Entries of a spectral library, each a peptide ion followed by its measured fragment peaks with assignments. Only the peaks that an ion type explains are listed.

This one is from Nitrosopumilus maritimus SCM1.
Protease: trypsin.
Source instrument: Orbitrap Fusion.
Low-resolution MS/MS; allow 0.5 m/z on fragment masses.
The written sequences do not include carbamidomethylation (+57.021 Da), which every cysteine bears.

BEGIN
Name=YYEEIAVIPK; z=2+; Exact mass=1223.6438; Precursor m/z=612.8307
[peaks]
m/z 129.11, Int. 9 (y1-H2O) / m/z 147.11, Int. 7 (y1) / m/z 226.11, Int. 6 (y2-H2O) / m/z 244.15, Int. 51 (y2) / m/z 299.19, Int. 100 (a2) /
m/z 327.18, Int. 17 (b2) / m/z 357.32, Int. 16 (y3) / m/z 358.13, Int. 5 (y3 M+1) / m/z 456.32, Int. 8 (b3 or y4) / m/z 527.41, Int. 14 (y5) /
m/z 528.36, Int. 5 (y5 M+1) / m/z 585.26, Int. 5 (b4) / m/z 640.52, Int. 11 (y6) / m/z 769.47, Int. 18 (y7 or b6) / m/z 898.58, Int. 55 (y8) /
m/z 899.58, Int. 27 (y8 M+1) / m/z 1061.65, Int. 8 (y9) / m/z 1062.65, Int. 7 (y9 M+1)
END
Conf.: high

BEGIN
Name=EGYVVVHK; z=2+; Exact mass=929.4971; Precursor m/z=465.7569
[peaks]
m/z 102.07, Int. 10 (a1) / m/z 110.11, Int. 14 (immonium H) / m/z 129.15, Int. 22 (y1-H2O) / m/z 136.10, Int. 100 (immonium Y) / m/z 147.09, Int. 22 (y1) /
m/z 159.07, Int. 5 (a2) / m/z 169.10, Int. 13 (b2-H2O) / m/z 187.11, Int. 11 (b2) / m/z 266.18, Int. 19 (y2-H2O) / m/z 284.22, Int. 39 (y2) /
m/z 332.18, Int. 7 (b3-H2O) / m/z 350.13, Int. 7 (b3) / m/z 383.35, Int. 27 (y3) / m/z 384.31, Int. 7 (y3 M+1) / m/z 431.27, Int. 10 (b4-H2O) /
m/z 456.78, Int. 14 (parent-H2O++) / m/z 482.37, Int. 39 (y4) / m/z 483.36, Int. 11 (y4 M+1) / m/z 530.24, Int. 4 (b5-H2O) / m/z 581.41, Int. 20 (y5) /
m/z 582.42, Int. 9 (y5 M+1) / m/z 744.52, Int. 5 (y6) / m/z 801.44, Int. 5 (y7)
END
Conf.: high

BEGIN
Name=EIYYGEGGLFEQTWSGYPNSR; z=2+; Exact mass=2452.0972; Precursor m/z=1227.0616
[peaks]
m/z 175.17, Int. 8 (y1) / m/z 215.14, Int. 9 (a2) / m/z 243.08, Int. 18 (b2) / m/z 388.26, Int. 9 (b3-H2O) / m/z 406.19, Int. 14 (b3) /
m/z 473.28, Int. 100 (y4) / m/z 474.27, Int. 18 (y4 M+1) / m/z 636.31, Int. 15 (y5) / m/z 676.32, Int. 5 (y6-NH3) / m/z 693.36, Int. 30 (y6) /
m/z 694.38, Int. 8 (y6 M+1) / m/z 737.43, Int. 6 (b6-H2O) / m/z 780.42, Int. 33 (y7) / m/z 781.40, Int. 13 (y7 M+1) / m/z 851.42, Int. 8 (b8-H2O) /
m/z 869.42, Int. 11 (b8) / m/z 933.89, Int. 6 (y17-H2O++) / m/z 964.40, Int. 9 (b9-H2O) / m/z 966.46, Int. 29 (y8) / m/z 967.53, Int. 11 (y8 M+1) /
m/z 982.48, Int. 7 (b9) / m/z 1067.52, Int. 30 (y9) / m/z 1068.54, Int. 9 (y9 M+1) / m/z 1195.62, Int. 26 (y10) / m/z 1196.68, Int. 18 (y10 M+1) /
m/z 1324.65, Int. 31 (y11) / m/z 1325.70, Int. 11 (y11 M+1) / m/z 1471.72, Int. 44 (y12) / m/z 1472.76, Int. 20 (y12 M+1) / m/z 1567.85, Int. 6 (y13-NH3) /
m/z 1584.93, Int. 10 (y13) / m/z 1641.86, Int. 10 (y14) / m/z 1642.99, Int. 8 (y14 M+1) / m/z 1698.85, Int. 11 (y15) / m/z 1884.83, Int. 11 (y17) /
m/z 1885.90, Int. 6 (y17 M+1)
END
Conf.: high

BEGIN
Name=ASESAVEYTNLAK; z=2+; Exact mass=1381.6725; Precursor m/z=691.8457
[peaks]
m/z 131.15, Int. 10 (a2) / m/z 136.05, Int. 6 (immonium Y) / m/z 141.03, Int. 13 (b2-H2O) / m/z 147.08, Int. 7 (y1) / m/z 159.08, Int. 18 (b2) /
m/z 218.20, Int. 12 (y2) / m/z 270.16, Int. 27 (b3-H2O) / m/z 288.09, Int. 11 (b3) / m/z 314.16, Int. 5 (y3-NH3) / m/z 331.26, Int. 7 (y3) /
m/z 357.17, Int. 21 (b4-H2O) / m/z 375.20, Int. 12 (b4) / m/z 376.17, Int. 4 (b4 M+1) / m/z 418.21, Int. 4 (a5) / m/z 428.22, Int. 28 (b5-H2O) /
m/z 429.27, Int. 5 (b5-H2O M+1) / m/z 445.35, Int. 13 (y4) / m/z 446.28, Int. 18 (b5) / m/z 527.30, Int. 10 (b6-H2O) / m/z 545.33, Int. 4 (b6) /
m/z 546.36, Int. 25 (y5) / m/z 547.39, Int. 5 (y5 M+1) / m/z 657.27, Int. 4 (b7-NH3) / m/z 674.34, Int. 5 (b7) / m/z 709.44, Int. 46 (y6) /
m/z 710.46, Int. 15 (y6 M+1) / m/z 820.43, Int. 11 (y7-H2O) / m/z 838.48, Int. 100 (y7) / m/z 839.50, Int. 35 (y7 M+1) / m/z 937.57, Int. 88 (y8) /
m/z 1008.62, Int. 40 (y9) / m/z 1009.61, Int. 20 (y9 M+1) / m/z 1077.59, Int. 5 (y10-H2O) / m/z 1095.65, Int. 55 (y10) / m/z 1096.61, Int. 26 (y10 M+1) /
m/z 1224.66, Int. 8 (y11) / m/z 1225.68, Int. 7 (y11 M+1)
END
Conf.: high